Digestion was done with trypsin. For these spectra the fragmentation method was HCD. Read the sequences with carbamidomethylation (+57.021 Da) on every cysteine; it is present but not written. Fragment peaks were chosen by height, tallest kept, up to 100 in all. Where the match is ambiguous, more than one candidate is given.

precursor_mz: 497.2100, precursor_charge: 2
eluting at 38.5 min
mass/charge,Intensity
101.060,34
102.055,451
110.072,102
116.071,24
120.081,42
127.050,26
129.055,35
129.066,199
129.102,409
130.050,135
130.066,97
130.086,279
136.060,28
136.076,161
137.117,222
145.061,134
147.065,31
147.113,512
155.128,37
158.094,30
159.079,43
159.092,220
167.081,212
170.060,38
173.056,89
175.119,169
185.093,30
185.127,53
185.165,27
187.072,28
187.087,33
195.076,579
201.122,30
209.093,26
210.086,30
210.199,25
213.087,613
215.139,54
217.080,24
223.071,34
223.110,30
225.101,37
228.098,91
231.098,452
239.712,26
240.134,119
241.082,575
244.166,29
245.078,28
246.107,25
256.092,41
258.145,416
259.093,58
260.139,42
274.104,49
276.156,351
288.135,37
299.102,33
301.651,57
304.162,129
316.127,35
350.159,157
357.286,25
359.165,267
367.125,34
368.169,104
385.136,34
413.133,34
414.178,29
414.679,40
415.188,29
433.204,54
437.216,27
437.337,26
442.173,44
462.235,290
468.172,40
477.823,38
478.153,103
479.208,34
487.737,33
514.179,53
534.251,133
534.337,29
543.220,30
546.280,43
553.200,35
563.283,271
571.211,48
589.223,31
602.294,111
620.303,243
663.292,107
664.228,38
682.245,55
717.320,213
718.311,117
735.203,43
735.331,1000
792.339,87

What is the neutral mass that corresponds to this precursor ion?
That works out to 992.405 Da: (m/z − 1.00728) × 2.

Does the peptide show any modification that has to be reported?
Yes, list deamidation on N3.

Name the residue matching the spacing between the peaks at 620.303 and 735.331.
The gap equals 115.028 and corresponds to asparagine (N) with deamidation, which has a residue mass of 115.027.

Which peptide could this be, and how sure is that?
EEN(+0.98)GTWEK [confident]

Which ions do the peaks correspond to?
a1 (102.055), y1-H2O (129.102), y1-NH3 (130.086), int N(+0.98)G-CO (145.061), y1 (147.113), imm. W (159.092), int N(+0.98)G (173.056), int EN(+0.98)-CO (217.080), a2 (231.098), b2-H2O (241.082), int EN(+0.98) (245.078), int N(+0.98)GT-H2O (256.092), y2-H2O (258.145), b2 (259.093), int TW-CO (260.139), int N(+0.98)GT (274.104), y2 (276.156), int TW (288.135), y5-H2O++ (301.651), int WE (316.127), y6-H2O++ (359.165), y6++ (368.169), b4-H2O (413.133), y3 (462.235), b5-H2O (514.179), y4 (563.283), y5-H2O (602.294), y5 (620.303), y6-H2O (717.320), y6-NH3 (718.311), y6 (735.331)

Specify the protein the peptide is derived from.
Protein SEC13 homolog (SEC13, P55735), residues 88 to 95.

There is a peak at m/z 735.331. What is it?
The peak at m/z 735.331 is the ion y6, which here means the last 6 residues (NGTWEK), charge 1+.

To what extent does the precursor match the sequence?
Expected m/z 497.2116; deviation -3.3 ppm.